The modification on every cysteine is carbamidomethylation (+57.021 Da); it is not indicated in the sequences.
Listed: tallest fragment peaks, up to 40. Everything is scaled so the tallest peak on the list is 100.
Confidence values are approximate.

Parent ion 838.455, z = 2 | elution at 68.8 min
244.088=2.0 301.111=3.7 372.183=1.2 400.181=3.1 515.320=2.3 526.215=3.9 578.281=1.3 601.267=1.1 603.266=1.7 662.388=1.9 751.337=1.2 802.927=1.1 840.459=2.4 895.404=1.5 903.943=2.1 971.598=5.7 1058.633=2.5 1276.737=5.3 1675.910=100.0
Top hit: NEGVFASPIVFPTVAK (confidence 90%)
Modified residues: none
Theoretical neutral mass: 1674.8981 Da
Explained intensity: 89%
Backbone bonds with an ion: 7 of 15
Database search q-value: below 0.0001
Stretches of unproven order: N1-E2, F5-A6, P8-V10, P12-K16
Fragment ions: b2 = 244.088, b3 = 301.111, b4 = 400.181, y5 = 515.320, b6-NH3 = 601.267, y6 = 662.388, y9 = 971.598, y10 = 1058.633, y12 = 1276.737, prec = 1675.910

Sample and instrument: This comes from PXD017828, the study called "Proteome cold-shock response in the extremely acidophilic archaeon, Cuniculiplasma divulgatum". Species: Cuniculiplasma divulgatum. Recorded for this sample: strain: S5 (JCM 30642T); material: cells; medium: modified DSMZ medium 88. Peptides were generated by digestion with trypsin.